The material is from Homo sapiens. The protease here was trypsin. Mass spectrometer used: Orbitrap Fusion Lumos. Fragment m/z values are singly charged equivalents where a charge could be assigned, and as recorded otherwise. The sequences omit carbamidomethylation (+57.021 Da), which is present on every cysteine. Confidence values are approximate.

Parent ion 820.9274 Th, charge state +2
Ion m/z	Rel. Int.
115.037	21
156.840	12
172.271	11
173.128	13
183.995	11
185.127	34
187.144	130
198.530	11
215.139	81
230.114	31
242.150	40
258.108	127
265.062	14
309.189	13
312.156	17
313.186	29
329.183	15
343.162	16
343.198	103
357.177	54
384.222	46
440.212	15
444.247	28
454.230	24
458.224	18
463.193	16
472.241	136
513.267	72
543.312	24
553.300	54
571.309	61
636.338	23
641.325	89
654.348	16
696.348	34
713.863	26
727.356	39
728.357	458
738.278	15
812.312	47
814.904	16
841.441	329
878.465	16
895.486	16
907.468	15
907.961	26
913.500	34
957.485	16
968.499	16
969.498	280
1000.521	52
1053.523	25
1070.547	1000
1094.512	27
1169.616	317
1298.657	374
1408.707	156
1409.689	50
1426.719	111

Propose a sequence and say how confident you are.
#1 TLQEVTQLSQEAQR(+10.01) (prob. 0.99)

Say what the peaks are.
185.127 y1
187.144 a2
215.139 b2
230.114 internal-TQ
242.150 internal-LQ
258.108 internal-QE
313.186 y2
329.183 internal-VTQ
343.198 b3
357.177 internal-QEV
384.222 y3
444.247 a4
454.230 b4-H2O
458.224 internal-QEVT
472.241 b4
513.267 y4
543.312 a5
553.300 b5-H2O
571.309 b5
641.325 y5
654.348 b6-H2O
713.863 y12²⁺
728.357 y6
841.441 y7
895.486 b8-H2O
913.500 b8
969.498 y8
1053.523 y9-NH3
1070.547 y9
1169.616 y10
1298.657 y11
1408.707 y12-H2O
1409.689 y12-NH3
1426.719 y12